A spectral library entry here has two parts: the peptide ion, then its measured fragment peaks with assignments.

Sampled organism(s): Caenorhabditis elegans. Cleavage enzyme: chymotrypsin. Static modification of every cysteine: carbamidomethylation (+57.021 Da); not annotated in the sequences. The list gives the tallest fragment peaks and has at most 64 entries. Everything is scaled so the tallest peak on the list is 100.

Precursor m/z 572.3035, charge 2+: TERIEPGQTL
129.1024;2
132.1021;11 <y1>
155.0817;4 <PG internal>
167.0817;2
169.1337;1
172.1083;8
185.0923;2
187.1444;7
203.1029;5 <a2>
209.0926;1
212.1032;3 <QT-H2O internal>
215.1394;9 <y2-H2O>
230.1140;2 <QT internal>
231.0979;4 <b2>
233.1498;38 <y2>
255.1456;2
269.1247;2
280.1662;2
283.1406;18 <PGQ internal>
298.1767;3
323.1720;2
325.1878;2
339.1667;2
343.1980;3 <y3-H2O>
359.2041;2 <a3>
366.1777;4
370.1729;4 <b3-NH3>
387.1993;15 <b3>
391.7118;2
399.2358;2 <ERI internal>
472.2889;5 <a4>
497.2727;4 <y5-H2O>
497.7525;2 <b9-H2O(2+)>
499.3001;2
500.2840;8 <b4>
515.2830;9 <y5>
585.2994;2
601.3312;24 <a5>
611.3152;3 <b5-H2O>
629.3259;100 <b5>
651.3362;4
681.3691;2
726.3792;7 <b6>
755.4056;7 <a7>
763.4109;2
765.3873;6 <b7-H2O>
782.4168;2
783.4003;46 <b7>
800.4277;17
839.4363;2
883.4639;32 <a8>
893.4500;2 <b8-H2O>
911.4594;51 <b8>
913.5096;2 <y8>
959.4841;3
965.5076;2
967.4859;2
984.5123;5 <a9>
994.4954;4 <b9-H2O>
995.5033;6
1012.5074;6 <b9>
1062.5612;2
1080.5728;3
1108.5668;3
Reliability: very strong

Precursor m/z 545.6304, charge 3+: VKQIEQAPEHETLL
136.0757;20
157.1338;23
173.0558;17
185.1286;25
187.1443;15
190.0825;18
197.1289;25
199.1080;15
214.1554;21
216.0983;28
228.1709;64 <b2>
240.0982;21
242.1503;36
245.1862;27 <y2>
267.1094;38
283.1042;17
285.1565;20
301.1148;100
302.0856;17
319.1119;34
329.1829;17
350.1468;22 <HET-H2O internal>
356.2298;69 <b3>
364.1621;28 <PEH internal>
368.1578;15 <HET internal>
371.1936;18 <y6(2+)>
396.1900;18
398.2409;29
414.2007;46
424.1466;16
469.3145;29 <b4>
493.2060;47 <PEHE internal>
527.2850;29
576.2432;58
594.2525;56 <PEHET internal>
598.3576;23 <b5>
615.3829;19
627.3475;17
647.2796;24
665.2925;19
689.3285;20
707.3369;40 <PEHETL internal>
734.3489;42
778.3748;17
797.4542;24 <b7>
835.3963;15
838.4318;38 <y7>
888.4225;22
904.3804;20
906.4347;46
916.4265;17
1017.4678;23
1023.5490;27 <b9>
1035.4779;24
1089.6802;18
1128.5021;20
1132.6147;21 <a10>
1145.5260;23
1160.6093;32 <b10>
1163.5367;26
1190.5874;16
1289.6509;51 <b11>
1372.6886;50 <b12-H2O>
1390.7000;34 <b12>
Reliability: very strong

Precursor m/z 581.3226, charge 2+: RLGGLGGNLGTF
113.0710;2
120.0808;17 <F immonium>
129.1023;1
131.0811;5 <GT-CO internal>
159.0766;9 <GT internal>
166.0865;33 <y1>
172.0719;2 <GN internal>
192.1021;2
200.1396;2 <NL-CO internal>
221.1287;3
228.1349;2 <NL internal>
229.0933;5 <GGN internal>
240.1343;2
249.1236;10 <y2-H2O>
260.1398;2
267.1345;18 <y2>
270.1925;2 <b2>
272.1609;2 <LGT internal>
277.6743;3 <b6(2+)>
297.1562;2
306.1454;28 <y3-H2O>
306.1855;2 <b7(2+)>
324.1555;2 <y3>
340.6959;3
384.2361;3 <b4>
405.7518;2
469.3253;6 <a5>
475.7814;1
497.3201;12 <b5>
554.3416;9 <b6>
563.3134;2
583.3679;2 <a7>
611.3635;17 <b7>
628.3898;5
654.4058;2
680.3856;3
697.4111;16 <a8>
707.3958;2 <b8-H2O>
708.3806;6 <b8-NH3>
725.4058;100 <b8>
793.4698;7
810.4948;59 <a9>
820.4794;2 <b9-H2O>
821.4647;2 <b9-NH3>
837.4525;4
838.4905;23 <b9>
850.4911;2
851.5178;3
867.5170;14 <a10>
877.5005;2 <b10-H2O>
878.4858;6 <b10-NH3>
895.5117;41 <b10>
933.5282;4
951.5391;6
961.5228;2
968.5639;16 <a11>
978.5467;6 <b11-H2O>
979.5364;3 <b11-NH3>
996.5593;11 <b11>
1080.5984;4
1097.6240;4
1108.5917;2
1126.6034;7
1143.6298;5
Reliability: very strong

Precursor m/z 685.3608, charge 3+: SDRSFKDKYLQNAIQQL
157.1337;10
166.0865;14
186.0876;12
197.1287;27
215.1396;8
217.0823;20
233.1499;20
237.0871;9
239.1135;13
242.1503;70 <y2-H2O>
249.1605;12
257.1248;12
260.1606;19 <y2>
308.1610;11
314.1454;9 <QNA internal>
330.1664;15
353.1822;18
370.2096;18 <y3-H2O>
371.1917;12 <y3-NH3>
403.1614;12
406.7189;15
411.1822;19
413.2040;21
427.2321;9 <LQNA internal>
482.7465;14 <b8(2+)>
509.2637;12
512.9254;11
525.2249;9
593.2690;21 <b5>
610.3062;9
619.7947;9
634.3268;9
638.3094;21
698.3629;9
707.3304;26
721.3643;11 <b6>
725.3423;42
746.8662;10
768.3902;14 <b13-H2O(2+)>
836.3918;37 <b7>
891.4172;23
909.4269;33
961.9937;10 <b16(2+)>
964.4877;17 <b8>
968.5188;27
996.5483;19
1022.5089;8
1127.5507;22 <b9>
1137.5360;18
1152.6372;30
1240.6344;32 <b10>
1351.6754;15 <b11-NH3>
1368.6941;39 <b11>
1482.7419;20 <b12>
1508.7579;25
1518.7427;12
1525.7783;24 <a13>
1536.7539;33 <b13-NH3>
1553.7748;100 <b13>
1622.8391;9
1638.8663;18 <a14>
1666.8615;39 <b14>
1777.9033;12 <b15-NH3>
1794.9176;27 <b15>
Reliability: very strong

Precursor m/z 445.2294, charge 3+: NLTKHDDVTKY
129.1024;100
136.0760;33 <Y immonium>
141.1025;5
147.1131;3
155.1181;13
165.0549;18
182.0814;22 <y1>
183.1131;16
185.1287;4
200.1398;51 <a2>
212.1398;11
228.1349;6 <b2>
230.1503;42
240.1347;3
253.0938;10
293.1501;7 <y2-NH3>
310.1767;24 <y2>
330.1302;3 <DDV internal>
349.1991;5 <TKH-H2O internal>
350.1102;4
353.2191;5
367.2096;3 <TKH internal>
368.1210;19 <HDD internal>
411.2246;10 <y3>
461.2416;16
467.1895;17 <HDDV internal>
472.2681;3
482.2365;4 <TKHD internal>
490.2784;8
496.2156;3 <KHDD internal>
550.2267;12
568.2366;9
579.2527;4
595.2842;3
597.2638;8
605.3057;6
625.3200;5 <y5>
668.3367;3
678.3214;8
696.3320;17
702.3215;6
710.3488;3
714.3423;7
720.3323;23
740.3459;7 <y6>
779.3691;7
791.4052;6
797.3788;7
801.3903;3
807.3658;5 <b7-NH3>
819.3997;4
824.3933;4 <b7>
859.3951;3 <y7-H2O>
877.3974;9
877.4054;18 <y7>
902.4362;5
925.4751;6
943.4810;4
1005.5010;6 <y8>
1019.5792;5
1066.5537;3
1106.5497;17 <y9>
1153.5547;3
1229.6188;3
Reliability: very strong

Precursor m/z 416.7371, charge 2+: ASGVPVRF
88.0393;4
116.0341;6
120.0809;4 <F immonium>
127.0868;2
129.1024;12
131.0817;3 <a2>
141.0661;3 <b2-H2O>
141.1024;2
143.1181;4
153.0660;1
157.0607;1
157.1338;9
159.0767;4 <b2>
166.0862;1 <y1>
169.0974;5
169.1335;3
175.0717;5
175.1192;2
183.1131;2
185.0559;3
185.1286;7
187.1079;100
187.1443;4
188.0708;3
189.1237;8
197.0923;3
197.1288;3
198.0876;15 <b3-H2O>
201.1237;53
203.0666;31
207.1125;1
215.1029;30
215.1394;4
226.1189;3
229.1187;10
233.1499;13
256.1299;1
258.1451;2
266.1138;1
268.1665;1
269.1612;3
284.1248;3
286.1406;2
286.1766;2
287.1721;5
294.1088;3
300.0832;1
302.1349;2
304.1611;1
305.1615;3 <y2-NH3>
312.1196;7
312.1924;2
322.1876;3 <y2>
330.1299;13
336.2033;2
353.2298;4
371.2406;12
421.2563;2 <y3>
431.2428;1
501.2828;5 <y4-NH3>
518.3091;45 <y4>
527.3302;2
674.3986;9 <y6>
761.4289;2 <y7>
Reliability: very strong